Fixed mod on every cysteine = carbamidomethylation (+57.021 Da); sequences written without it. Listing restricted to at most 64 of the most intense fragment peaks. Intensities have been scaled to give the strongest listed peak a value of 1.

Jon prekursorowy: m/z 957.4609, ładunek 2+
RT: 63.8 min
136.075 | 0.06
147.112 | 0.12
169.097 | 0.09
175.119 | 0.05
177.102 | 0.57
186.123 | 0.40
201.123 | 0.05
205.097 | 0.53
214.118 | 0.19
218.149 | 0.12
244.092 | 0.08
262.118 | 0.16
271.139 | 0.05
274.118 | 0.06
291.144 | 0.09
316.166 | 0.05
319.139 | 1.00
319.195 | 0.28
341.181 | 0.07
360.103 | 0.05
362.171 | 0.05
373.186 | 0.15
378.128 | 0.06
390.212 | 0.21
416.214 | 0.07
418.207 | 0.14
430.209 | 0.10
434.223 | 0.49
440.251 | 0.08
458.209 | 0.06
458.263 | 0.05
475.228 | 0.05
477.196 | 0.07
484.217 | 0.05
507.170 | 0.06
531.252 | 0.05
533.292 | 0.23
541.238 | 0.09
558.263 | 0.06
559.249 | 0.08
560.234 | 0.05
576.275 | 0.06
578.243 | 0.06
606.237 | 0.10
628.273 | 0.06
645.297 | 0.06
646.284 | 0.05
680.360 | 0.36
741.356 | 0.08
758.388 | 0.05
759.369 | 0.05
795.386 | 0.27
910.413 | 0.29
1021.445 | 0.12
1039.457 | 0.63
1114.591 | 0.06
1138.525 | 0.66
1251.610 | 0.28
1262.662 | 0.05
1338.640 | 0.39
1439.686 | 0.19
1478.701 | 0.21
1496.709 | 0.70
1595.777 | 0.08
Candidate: GFNVGTSLVEDDFVDTAK
Confidence: confident
Mods: none
Calculated mass: 1912.9054 Da
Explained intensity: 86%
Protein's organism: Phaeodactylum tricornutum
Stretches of unproven order: G1-F2
Interpreted peaks: y1 147.112, a2 177.102, internal-NV-CO 186.123, y2-NH3 201.123, b2 205.097, internal-NV 214.118, y2 218.149, internal-FN 262.118, internal-NVG 271.139, a3 291.144, b3 319.139, y3 319.195, internal-EDD 360.103, internal-DFV 362.171, internal-DDF 378.128, a4 390.212, y4-H2O 416.214, b4 418.207, y4 434.223, b5 475.228, internal-DDFV 477.196, internal-EDDF 507.170, y5 533.292, b6-H2O 558.263, b6-NH3 559.249, b6 576.275, b7-H2O 645.297, b7-NH3 646.284, y6 680.360, b8-H2O 758.388, b8-NH3 759.369, y7 795.386, y8 910.413, y9-H2O 1021.445, y9 1039.457, y10 1138.525, y11 1251.610, y12 1338.640, y13 1439.686, y14-H2O 1478.701, y14 1496.709, y15 1595.777

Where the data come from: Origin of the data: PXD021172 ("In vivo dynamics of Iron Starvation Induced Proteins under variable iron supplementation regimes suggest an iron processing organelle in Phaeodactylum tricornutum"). Origin (species): Phaeodactylum tricornutum. Conditions of this sample: material: cells. Proteins were proteolysed with trypsin. The peptides were measured on Q Exactive Plus.